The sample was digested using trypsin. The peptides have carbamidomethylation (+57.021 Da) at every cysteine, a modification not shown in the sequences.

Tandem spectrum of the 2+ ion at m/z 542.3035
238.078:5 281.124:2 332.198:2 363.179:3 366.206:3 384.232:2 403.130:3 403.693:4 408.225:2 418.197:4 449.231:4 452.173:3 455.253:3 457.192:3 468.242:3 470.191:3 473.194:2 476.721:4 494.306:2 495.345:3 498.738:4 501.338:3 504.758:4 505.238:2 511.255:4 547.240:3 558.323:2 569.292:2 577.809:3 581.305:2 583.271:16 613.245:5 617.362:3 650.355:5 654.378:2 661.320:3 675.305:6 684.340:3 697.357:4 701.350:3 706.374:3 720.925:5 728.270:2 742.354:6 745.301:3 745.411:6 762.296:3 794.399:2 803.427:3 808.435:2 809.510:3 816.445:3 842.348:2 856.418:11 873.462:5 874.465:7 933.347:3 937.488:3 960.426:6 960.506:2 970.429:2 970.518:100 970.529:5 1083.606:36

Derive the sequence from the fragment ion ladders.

The precursor m/z of 542.3035 at charge 2+ translates to a neutral mass of 1082.592 Da.

y series, reading in from the C-terminus, initial value water plus a proton (19.018):
y ion 501.338: +482.320 = a gap, not read here
y ion 745.411: +244.073 = possibly D + E, or M(+15.99) + P (order not shown)
y ion 816.445: +71.034 = A
y ion 873.462: +57.017 = G
y ion 970.518: +97.056 = P
Going from the last y ion to the whole peptide (MH+): 113.08 = L/I

Reading from the N-terminal end, the b series starts at a proton (1.007):
b ion 468.242: +467.235 = a gap, not read here
b ion 583.271: +115.029 = D
b ion 937.488: +354.217 = a gap, not read here
How far from the last b ion to MH+ minus water? 128.10 = K

b 468.242 plus y 745.411 differs from the neutral mass plus two protons by 129.05 = E

Putting the steps together: LPGAED[354.217]K. This is not a full sequence. Each L may be isoleucine.

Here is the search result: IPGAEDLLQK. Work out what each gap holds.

Gap 354.217 -> LLQ (354.227)
The whole peptide comes to 1082.597 Da, against 1082.592 measured.

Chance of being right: 99%
Matched peaks:
* 468.242 = b5
* 501.338 = y4
* 583.271 = b6
* 745.411 = y6
* 816.445 = y7
* 873.462 = y8
* 937.488 = b9
* 970.518 = y9
* 1083.606 = precursor